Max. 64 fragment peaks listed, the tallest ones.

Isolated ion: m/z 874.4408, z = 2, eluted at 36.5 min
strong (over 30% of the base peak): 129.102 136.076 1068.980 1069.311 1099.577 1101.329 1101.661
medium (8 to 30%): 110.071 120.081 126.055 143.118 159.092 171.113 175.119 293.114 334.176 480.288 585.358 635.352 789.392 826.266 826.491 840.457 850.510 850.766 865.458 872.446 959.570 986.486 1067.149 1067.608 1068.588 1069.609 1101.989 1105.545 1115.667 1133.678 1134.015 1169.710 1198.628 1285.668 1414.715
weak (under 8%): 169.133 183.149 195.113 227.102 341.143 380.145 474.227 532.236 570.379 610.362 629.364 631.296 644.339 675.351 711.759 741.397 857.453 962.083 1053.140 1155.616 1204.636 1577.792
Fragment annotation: y1-H2O (129.102); imm(Y) (136.076); y9 (1099.577); y11 (1285.668); y8 (986.486); y10 (1198.628); y13^2+ (789.392); a2 (143.118); y12 (1414.715); y7 (872.446); b2 (171.113); b3 (334.176); y13 (1577.792); y6 (741.397); YES internal (380.145); y5 (610.362); b5-H2O (532.236); b6-H2O (631.296)
Candidates:
1. AVYESVLNMMTYAKK	secure, 99%
Theoretical neutral mass: 1746.8685 Da | Explained intensity: 31% | Cleavages seen: 9 of 14 | Protein match: Xaa-Pro aminopeptidase (Amuc_1106, B2UR47) | Residues: 289-303 | Protein's organism: Akkermansia muciniphila | Residues whose order the peaks leave open: A1-V2, T11-K15

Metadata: Organism: Akkermansia muciniphila ATCC BAA-835. Sample details: strain: MucT (ATCC BAA-835); material: cells; medium: basal medium; treatment: vehicle control; time: 12 h. Protease for the digest: trypsin. The instrument was Orbitrap Exploris 480, and the fragmentation method was HCD.